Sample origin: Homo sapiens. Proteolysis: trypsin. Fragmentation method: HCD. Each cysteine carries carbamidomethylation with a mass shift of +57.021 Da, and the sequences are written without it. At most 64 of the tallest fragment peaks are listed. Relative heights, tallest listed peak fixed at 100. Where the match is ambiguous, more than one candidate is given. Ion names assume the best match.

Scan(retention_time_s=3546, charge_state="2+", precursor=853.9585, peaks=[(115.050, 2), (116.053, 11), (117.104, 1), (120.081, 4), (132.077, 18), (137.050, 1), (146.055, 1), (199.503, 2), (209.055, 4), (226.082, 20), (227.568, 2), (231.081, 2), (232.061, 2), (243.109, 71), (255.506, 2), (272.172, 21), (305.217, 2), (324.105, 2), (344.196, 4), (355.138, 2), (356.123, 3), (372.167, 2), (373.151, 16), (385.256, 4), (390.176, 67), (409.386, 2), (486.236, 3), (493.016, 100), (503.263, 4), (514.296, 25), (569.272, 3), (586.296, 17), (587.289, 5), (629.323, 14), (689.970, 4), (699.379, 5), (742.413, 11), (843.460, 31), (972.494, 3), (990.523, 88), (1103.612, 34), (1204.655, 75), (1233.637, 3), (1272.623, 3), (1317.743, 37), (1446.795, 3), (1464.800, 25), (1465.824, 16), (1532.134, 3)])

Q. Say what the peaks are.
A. 272.172 is y2+; 385.256 is y3+; 514.296 is y4+; 629.323 is y5+; 742.413 is y6+; 843.460 is y7+; 990.523 is y8+; 1103.612 is y9+; 1204.655 is y10+; 1317.743 is y11+; 1464.800 is y12+; 243.109 is b2+; 390.176 is b3+; 503.263 is b4+; 1446.795 is y12-H2O+; 226.082 is b2-NH3+; 372.167 is b3-H2O+; 373.151 is b3-NH3+; 486.236 is b4-NH3+; 586.296 is b5-H2O+; 587.289 is b5-NH3+; 699.379 is b6-H2O+; 120.081 is imm F

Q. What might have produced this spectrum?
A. NQFLTIFTLDELPR
Confidence: 99%

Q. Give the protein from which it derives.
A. PRAME family member 10 (PRAMEF10, O60809), residues 20 to 33; it is shared, with other genes numbering 1.

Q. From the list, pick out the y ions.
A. y2, y3, y4, y5, y6, y7, y8, y9, y10, y11 and y12.